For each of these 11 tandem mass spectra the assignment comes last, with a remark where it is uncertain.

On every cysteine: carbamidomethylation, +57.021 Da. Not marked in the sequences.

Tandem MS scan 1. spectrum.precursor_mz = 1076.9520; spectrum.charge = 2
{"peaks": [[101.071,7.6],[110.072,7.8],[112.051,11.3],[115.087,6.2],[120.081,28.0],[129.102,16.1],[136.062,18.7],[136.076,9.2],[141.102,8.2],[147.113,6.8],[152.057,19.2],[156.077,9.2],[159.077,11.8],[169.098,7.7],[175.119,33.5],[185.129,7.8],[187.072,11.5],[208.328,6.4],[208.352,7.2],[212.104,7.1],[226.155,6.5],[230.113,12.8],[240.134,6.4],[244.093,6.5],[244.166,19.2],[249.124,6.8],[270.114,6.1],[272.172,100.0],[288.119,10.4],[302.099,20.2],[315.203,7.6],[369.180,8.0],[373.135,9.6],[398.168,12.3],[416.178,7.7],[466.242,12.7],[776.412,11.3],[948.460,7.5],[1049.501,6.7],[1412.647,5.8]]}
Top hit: LAES[+79.9663]VASVQIDES[+79.9663]GGYDPR
Estimated probability: 25%
Alternatives: LAESVAS[+79.9663]VQIDES[+79.9663]GGYDPR - 20%; QRT[+79.9663]AEADDEDGAGTTSHRR - 5%; other - 50%
Fragment matches, assuming the first: 175.119 y1+; 272.172 y2+; 185.129 b2+; 101.071 immonium Q; 136.076 immonium Y

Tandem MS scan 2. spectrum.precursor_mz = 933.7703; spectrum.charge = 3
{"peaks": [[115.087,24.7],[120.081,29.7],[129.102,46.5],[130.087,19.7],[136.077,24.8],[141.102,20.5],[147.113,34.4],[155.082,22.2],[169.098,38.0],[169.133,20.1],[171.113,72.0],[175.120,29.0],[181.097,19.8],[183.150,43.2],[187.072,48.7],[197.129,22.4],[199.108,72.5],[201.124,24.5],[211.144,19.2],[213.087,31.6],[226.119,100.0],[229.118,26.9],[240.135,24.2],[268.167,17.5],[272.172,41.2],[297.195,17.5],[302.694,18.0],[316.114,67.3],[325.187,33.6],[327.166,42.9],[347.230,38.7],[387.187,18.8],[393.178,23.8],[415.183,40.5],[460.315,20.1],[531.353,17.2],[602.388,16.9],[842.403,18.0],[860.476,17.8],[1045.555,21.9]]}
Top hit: STPTPAAS[+79.9663]GTAT[+79.9663]PIVELNAEEAALSLK
Estimated probability: 40%
Alternatives: STPTPAASGT[+79.9663]AT[+79.9663]PIVELNAEEAALSLK - 15%; STPT[+79.9663]PAASGTAT[+79.9663]PIVELNAEEAALSLK - 5%; other - 40%
Too few site-determining ions to place the modification firmly.
Fragment matches, assuming the first: 147.113 y1+; 347.230 y3+; 460.315 y4+; 531.353 y5+; 602.388 y6+; 860.476 y8+; 1045.555 y10+; 387.187 b4+; 129.102 y1-H2O+; 130.087 y1-NH3+

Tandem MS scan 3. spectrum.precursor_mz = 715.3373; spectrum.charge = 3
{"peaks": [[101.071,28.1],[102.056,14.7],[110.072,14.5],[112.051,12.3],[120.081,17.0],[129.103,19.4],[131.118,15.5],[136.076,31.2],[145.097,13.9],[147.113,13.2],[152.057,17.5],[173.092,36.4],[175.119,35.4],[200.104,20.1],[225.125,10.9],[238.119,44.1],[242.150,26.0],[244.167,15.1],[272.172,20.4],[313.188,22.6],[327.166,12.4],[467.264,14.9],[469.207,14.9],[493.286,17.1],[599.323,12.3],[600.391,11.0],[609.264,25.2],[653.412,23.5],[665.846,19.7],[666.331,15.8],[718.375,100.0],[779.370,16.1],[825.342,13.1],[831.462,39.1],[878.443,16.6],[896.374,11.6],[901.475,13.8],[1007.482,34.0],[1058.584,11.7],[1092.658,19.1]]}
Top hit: LQAAHEEVELQASEPTS[+79.9663]PK
Estimated probability: 75%
Alternatives: LQAAHEEVELQASEPT[+79.9663]SPK - 20%
Too few site-determining ions to place the modification firmly.
Fragment matches, assuming the first: 147.113 y1+; 244.167 y2+; 609.264 y5+; 825.342 y7+; 896.374 y8+; 242.150 b2+; 313.188 b3+; 779.370 b7+; 878.443 b8+; 1007.482 b9+; 129.103 y1-H2O+; 225.125 b2-NH3+; 101.071 immonium Q; 102.056 immonium E; 110.072 immonium H

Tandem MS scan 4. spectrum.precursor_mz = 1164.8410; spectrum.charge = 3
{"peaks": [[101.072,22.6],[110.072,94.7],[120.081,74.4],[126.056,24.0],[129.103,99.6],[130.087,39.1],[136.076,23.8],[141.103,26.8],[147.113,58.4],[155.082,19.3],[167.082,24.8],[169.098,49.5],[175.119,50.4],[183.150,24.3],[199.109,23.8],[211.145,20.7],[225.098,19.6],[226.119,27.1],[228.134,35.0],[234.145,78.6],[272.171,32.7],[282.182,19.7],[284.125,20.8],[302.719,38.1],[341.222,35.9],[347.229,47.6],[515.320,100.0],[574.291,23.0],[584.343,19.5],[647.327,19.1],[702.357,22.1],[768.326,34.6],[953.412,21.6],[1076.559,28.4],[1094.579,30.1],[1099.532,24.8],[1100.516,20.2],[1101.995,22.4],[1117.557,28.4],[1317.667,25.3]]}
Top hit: GNDSVSHANAFSLLADAGDHPGS[+79.9663]PPSASAS[+79.9663]PALSK
Estimated probability: 35%
Alternatives: GNDSVSHANAFS[+79.9663]LLADAGDHPGSPPSASAS[+79.9663]PALSK - 20%; other - 45%
Too few site-determining ions to place the modification firmly.
Fragment matches, assuming the first: 147.113 y1+; 234.145 y2+; 347.229 y3+; 515.320 y5+; 768.326 b8+; 953.412 b10+; 129.103 y1-H2O+; 130.087 y1-NH3+; 584.343 y6-H3PO4+; 1094.579 y12-H3PO4+; 1101.995 b23-H3PO4++; 141.103 internal PA-CO; 155.082 internal PG; 169.098 internal PA; 225.098 internal SH; 282.182 internal PAL; 110.072 immonium H; 120.081 immonium F

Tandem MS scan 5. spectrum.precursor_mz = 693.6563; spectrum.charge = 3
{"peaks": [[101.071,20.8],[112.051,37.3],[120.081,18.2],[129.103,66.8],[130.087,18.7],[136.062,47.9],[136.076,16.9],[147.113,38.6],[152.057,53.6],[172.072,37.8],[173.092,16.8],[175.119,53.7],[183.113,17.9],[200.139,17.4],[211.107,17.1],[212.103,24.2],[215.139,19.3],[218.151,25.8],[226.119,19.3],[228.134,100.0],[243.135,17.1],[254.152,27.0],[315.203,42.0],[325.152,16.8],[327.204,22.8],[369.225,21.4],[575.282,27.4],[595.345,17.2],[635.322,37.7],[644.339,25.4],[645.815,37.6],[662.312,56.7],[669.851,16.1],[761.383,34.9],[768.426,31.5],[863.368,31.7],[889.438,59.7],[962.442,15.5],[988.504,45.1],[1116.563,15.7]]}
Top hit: NGVS[+79.9663]SDVETDKVPDAVAPAK
Estimated probability: 50%
Alternatives: NGVSS[+79.9663]DVETDKVPDAVAPAK - 25%; NGVSSDVET[+79.9663]DKVPDAVAPAK - 10%
Too few site-determining ions to place the modification firmly.
Fragment matches, assuming the first: 147.113 y1+; 218.151 y2+; 315.203 y3+; 768.426 y8+; 172.072 b2+; 129.103 y1-H2O+; 130.087 y1-NH3+; 200.139 y2-H2O+

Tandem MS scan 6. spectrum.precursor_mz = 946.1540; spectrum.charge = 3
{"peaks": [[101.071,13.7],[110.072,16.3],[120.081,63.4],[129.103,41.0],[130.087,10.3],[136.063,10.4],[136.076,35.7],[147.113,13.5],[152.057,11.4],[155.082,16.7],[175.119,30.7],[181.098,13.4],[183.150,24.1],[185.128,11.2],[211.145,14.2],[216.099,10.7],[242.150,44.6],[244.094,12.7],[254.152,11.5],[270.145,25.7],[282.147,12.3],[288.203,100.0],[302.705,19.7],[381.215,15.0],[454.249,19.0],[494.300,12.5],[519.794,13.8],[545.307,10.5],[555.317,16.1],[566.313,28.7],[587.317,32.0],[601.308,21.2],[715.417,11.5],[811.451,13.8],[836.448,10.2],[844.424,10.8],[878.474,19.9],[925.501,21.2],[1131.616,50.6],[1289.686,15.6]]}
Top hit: S[+79.9663]SIPPSVLSATTAIAAGTPGVYKPSDLR
Estimated probability: 25%
Alternatives: SS[+79.9663]IPPSVLSATTAIAAGTPGVYKPSDLR - 15%; SSIPPS[+79.9663]VLSATTAIAAGTPGVYKPSDLR - 15%; SSIPPSVLS[+79.9663]ATTAIAAGTPGVYKPSDLR - 15%; other - 30%
Too few site-determining ions to place the modification firmly.
Fragment matches, assuming the first: 175.119 y1+; 288.203 y2+; 587.317 y5+; 715.417 y6+; 878.474 y7+; 1131.616 y10+; 566.313 y10++; 1289.686 y12+; 270.145 b3-H3PO4+; 254.152 internal PGV; 282.147 internal PPS; 381.215 internal PPSV; 494.300 internal PPSVL; 545.307 internal PGVYK; 555.317 internal PSVLSA; 136.076 immonium Y

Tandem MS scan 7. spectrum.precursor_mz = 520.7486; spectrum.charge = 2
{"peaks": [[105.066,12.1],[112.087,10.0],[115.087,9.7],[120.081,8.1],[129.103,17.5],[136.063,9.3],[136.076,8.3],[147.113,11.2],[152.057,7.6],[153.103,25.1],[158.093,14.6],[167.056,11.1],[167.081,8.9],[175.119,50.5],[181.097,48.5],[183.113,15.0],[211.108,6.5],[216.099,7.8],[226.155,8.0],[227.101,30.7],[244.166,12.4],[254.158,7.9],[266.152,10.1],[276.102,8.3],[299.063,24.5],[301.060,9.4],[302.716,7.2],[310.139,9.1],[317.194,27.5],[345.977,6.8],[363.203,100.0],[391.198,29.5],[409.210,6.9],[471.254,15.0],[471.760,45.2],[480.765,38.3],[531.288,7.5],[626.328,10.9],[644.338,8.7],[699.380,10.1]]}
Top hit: SRS[+79.9663]VVDAAR
Estimated probability: 50%
Alternatives: S[+79.9663]RSVVDAAR - 45%
Too few site-determining ions to place the modification firmly.
Fragment matches, assuming the first: 175.119 y1+; 317.194 y3+; 531.288 y5+; 266.152 y5++; 158.093 y1-NH3+; 699.380 y7-H3PO4+; 626.328 b6-H3PO4+; 471.760 precursor-H3PO4++; 112.087 immonium R-NH3

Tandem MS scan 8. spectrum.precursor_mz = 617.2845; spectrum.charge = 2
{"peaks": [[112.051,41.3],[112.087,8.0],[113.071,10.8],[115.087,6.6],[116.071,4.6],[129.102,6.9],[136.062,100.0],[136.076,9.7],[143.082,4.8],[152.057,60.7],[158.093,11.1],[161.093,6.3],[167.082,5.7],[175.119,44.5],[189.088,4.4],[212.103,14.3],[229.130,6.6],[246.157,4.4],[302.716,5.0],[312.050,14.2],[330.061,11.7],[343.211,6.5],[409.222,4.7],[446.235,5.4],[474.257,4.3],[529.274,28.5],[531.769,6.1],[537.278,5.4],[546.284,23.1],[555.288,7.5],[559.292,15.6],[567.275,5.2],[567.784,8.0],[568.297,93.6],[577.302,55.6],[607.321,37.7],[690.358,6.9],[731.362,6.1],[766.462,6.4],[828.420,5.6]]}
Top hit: TSTRT[+79.9663]PTYAR
Estimated probability: 99%
Fragment matches: 175.119 y1+; 246.157 y2+; 409.222 y3+; 607.321 y5+; 189.088 b2+; 446.235 b4+; 158.093 y1-NH3+; 229.130 y2-NH3+; 690.358 y6-H3PO4+; 474.257 y8-H3PO4++; 529.274 b5-H3PO4+; 161.093 a2+; 568.297 precursor-H3PO4++; 112.087 immonium R-NH3; 136.076 immonium Y

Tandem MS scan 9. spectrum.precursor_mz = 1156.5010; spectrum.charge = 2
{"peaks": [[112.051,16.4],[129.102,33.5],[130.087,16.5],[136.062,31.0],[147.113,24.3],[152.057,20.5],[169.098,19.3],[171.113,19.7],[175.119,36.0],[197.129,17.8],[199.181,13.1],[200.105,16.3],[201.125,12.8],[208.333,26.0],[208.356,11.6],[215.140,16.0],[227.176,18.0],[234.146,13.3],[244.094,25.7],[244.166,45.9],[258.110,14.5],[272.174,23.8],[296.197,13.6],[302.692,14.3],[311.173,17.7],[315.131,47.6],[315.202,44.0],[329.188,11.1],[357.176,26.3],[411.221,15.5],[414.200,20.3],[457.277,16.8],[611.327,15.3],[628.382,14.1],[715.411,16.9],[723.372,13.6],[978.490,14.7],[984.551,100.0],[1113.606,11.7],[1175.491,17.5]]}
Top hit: AQDAGDVS[+79.9663]DM[+15.9949]LEPATSGPSVLR
Estimated probability: 90%
Fragment matches: 175.119 y1+; 628.382 y6+; 715.411 y7+; 984.551 y10+; 1113.606 y11+; 200.105 b2+; 315.131 b3+; 457.277 y4-NH3+; 244.094 internal DAG; 357.176 internal PATS; 414.200 internal PATSG

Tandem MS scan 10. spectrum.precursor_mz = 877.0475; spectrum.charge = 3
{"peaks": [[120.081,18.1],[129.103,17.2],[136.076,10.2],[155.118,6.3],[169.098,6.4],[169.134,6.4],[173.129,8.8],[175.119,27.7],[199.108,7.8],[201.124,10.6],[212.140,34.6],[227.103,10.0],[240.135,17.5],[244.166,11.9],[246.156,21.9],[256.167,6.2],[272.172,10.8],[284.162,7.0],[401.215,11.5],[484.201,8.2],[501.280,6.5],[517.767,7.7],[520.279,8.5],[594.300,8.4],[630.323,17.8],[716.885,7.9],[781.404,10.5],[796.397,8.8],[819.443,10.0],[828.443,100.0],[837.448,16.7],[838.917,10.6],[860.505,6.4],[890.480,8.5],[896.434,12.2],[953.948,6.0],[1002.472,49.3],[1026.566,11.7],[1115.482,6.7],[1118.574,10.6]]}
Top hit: TS[+79.9663]IEDPDDDEAEEIFVSRPTGAR
Estimated probability: 55%
Alternatives: T[+79.9663]SIEDPDDDEAEEIFVSRPTGAR - 35%
Too few site-determining ions to place the modification firmly.
Fragment matches, assuming the first: 175.119 y1+; 246.156 y2+; 501.280 y5+; 716.885 y13++; 781.404 y14++; 838.917 y15++; 896.434 y16++; 953.948 y17++; 1002.472 y18++; 284.162 b3-H3PO4+; 120.081 immonium F

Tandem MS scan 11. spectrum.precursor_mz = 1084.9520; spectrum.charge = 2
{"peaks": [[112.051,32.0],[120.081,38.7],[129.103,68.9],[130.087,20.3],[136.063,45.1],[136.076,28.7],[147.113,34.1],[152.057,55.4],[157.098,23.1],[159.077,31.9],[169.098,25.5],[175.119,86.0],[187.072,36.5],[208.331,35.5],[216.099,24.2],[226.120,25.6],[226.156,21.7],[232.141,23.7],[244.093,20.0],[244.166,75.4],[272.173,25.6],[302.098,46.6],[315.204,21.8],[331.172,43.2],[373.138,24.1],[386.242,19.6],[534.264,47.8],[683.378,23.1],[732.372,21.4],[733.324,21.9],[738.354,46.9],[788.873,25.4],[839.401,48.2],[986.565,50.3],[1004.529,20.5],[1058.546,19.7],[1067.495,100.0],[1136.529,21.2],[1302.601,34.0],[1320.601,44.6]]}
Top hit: GVSTGGEYPSS[+79.9663]PMTGFSNTGR
Estimated probability: 80%
Alternatives: GVSTGGEYPS[+79.9663]SPMTGFSNTGR - 5%
Too few site-determining ions to place the modification firmly.
Fragment matches, assuming the first: 175.119 y1+; 232.141 y2+; 534.264 y5+; 738.354 y7+; 839.401 y8+; 1067.495 y10+; 157.098 b2+; 1320.601 y13-H3PO4+; 226.120 b3-H2O+; 129.103 a2+; 159.077 internal TG; 187.072 internal GE; 216.099 internal NT; 244.093 internal GGE; 120.081 immonium F; 136.076 immonium Y

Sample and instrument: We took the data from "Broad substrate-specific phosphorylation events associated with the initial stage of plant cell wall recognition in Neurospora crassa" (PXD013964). The origin of the sample is Neurospora crassa. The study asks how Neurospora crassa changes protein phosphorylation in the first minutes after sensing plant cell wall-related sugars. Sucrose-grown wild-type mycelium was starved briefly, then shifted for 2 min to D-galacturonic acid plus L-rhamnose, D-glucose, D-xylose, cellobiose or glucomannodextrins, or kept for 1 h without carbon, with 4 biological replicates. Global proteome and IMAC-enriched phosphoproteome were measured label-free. The digest was prepared with trypsin. The data come from Q Exactive.